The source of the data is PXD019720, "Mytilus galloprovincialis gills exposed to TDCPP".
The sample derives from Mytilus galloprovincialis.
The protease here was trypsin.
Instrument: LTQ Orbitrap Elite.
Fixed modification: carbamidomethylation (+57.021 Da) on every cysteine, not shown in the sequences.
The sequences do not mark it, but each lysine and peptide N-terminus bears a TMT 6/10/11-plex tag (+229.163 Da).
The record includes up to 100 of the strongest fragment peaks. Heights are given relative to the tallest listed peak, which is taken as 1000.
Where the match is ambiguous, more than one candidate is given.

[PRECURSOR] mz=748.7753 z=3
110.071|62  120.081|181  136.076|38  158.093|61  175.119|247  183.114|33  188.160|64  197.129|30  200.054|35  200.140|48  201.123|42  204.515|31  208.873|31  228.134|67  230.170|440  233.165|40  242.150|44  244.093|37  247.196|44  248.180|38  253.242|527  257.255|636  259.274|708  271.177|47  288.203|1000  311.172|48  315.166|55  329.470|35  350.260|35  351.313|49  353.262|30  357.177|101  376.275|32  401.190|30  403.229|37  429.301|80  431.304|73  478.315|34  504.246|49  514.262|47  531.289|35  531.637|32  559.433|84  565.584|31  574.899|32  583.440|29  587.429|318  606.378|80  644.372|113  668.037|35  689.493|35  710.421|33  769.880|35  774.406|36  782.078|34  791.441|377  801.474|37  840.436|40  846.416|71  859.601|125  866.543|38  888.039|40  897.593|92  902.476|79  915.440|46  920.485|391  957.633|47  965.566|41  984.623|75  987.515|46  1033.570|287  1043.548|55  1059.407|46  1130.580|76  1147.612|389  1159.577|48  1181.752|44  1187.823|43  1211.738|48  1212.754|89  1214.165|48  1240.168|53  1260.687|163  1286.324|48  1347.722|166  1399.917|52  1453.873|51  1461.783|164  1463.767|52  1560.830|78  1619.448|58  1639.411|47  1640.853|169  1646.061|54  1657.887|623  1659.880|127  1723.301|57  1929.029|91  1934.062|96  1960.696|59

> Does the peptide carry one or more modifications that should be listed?
No modifications to list.

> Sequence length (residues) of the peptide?
Peptide length = 15 residues.

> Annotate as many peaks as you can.
175.12,y1
288.20,y2
403.23,y3
531.29,y4
644.37,y5
791.44,y6
920.49,y7
1033.57,y8
1147.61,y9
1260.69,y10
1347.72,y11
1461.78,y12
1560.83,y13
1657.89,y14
587.43,b1
897.59,b4
984.62,b5
1211.74,b7
606.38,b7^2
1453.87,b9
158.09,y1-17
271.18,y2-17
514.26,y4-17
774.41,y6-17
902.48,y7-18
1130.58,y9-17
1640.85,y14-17
559.43,a1
183.11,SL-18 internal
197.13,PV internal
200.14,LN-28 internal
201.12,SL internal
228.13,LN internal
242.15,LQ internal
244.09,QD internal
311.17,PVN internal
315.17,NSL internal
357.18,NLE internal
504.25,NLEF internal
120.08,imm(F)
230.17,whole tag

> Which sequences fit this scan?
1) KPVNSLNLEFLQDIR 0.99

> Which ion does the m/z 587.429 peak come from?
m/z 587.429 is labelled b1, which refers to the first residue (K), charge 1+.